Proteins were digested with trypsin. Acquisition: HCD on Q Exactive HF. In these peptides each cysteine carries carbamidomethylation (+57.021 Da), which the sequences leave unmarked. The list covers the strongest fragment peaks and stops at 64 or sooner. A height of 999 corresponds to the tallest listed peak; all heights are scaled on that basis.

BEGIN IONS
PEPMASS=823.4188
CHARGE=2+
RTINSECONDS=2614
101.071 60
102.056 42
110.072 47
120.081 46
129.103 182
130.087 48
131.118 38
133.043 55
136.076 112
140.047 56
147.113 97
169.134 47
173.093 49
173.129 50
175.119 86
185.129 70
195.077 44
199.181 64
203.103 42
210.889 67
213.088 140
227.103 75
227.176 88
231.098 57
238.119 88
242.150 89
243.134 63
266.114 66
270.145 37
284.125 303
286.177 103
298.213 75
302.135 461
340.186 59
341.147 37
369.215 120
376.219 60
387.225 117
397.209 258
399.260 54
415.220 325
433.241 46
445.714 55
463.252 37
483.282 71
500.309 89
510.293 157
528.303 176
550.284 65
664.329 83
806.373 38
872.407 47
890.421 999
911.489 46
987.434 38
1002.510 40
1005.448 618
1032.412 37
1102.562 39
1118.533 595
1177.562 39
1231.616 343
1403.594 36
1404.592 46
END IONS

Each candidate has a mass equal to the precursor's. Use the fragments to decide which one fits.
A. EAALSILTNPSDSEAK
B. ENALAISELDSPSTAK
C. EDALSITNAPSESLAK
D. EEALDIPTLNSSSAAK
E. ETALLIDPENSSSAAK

Answer: E, ETALLIDPENSSSAAK. Matches (b and y ions) = 1 for A, 1 for B, 1 for C, 5 for D and 14 for E.

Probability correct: 0.99
Peak labels: a1 102.056, y1-H2O 129.103, y1-NH3 130.087, y1 147.113, int TA 173.093, int AL 185.129, int LL-CO 199.181, a2 203.103, b2-H2O 213.088, int PE 227.103, int LL 227.176, b2 231.098, b3-H2O 284.125, int TAL 286.177, int ALL 298.213, b3 302.135, int PEN 341.147, y4 376.219, a4 387.225, b4-H2O 397.209, int TALL 399.260, b4 415.220, y9 2+ 445.714, y5 463.252, a5 500.309, b5-H2O 510.293, b5 528.303, y6 550.284, y7 664.329, y9-H2O 872.407, y9 890.421, y10-H2O 987.434, y10 1005.448, y11 1118.533, y12 1231.616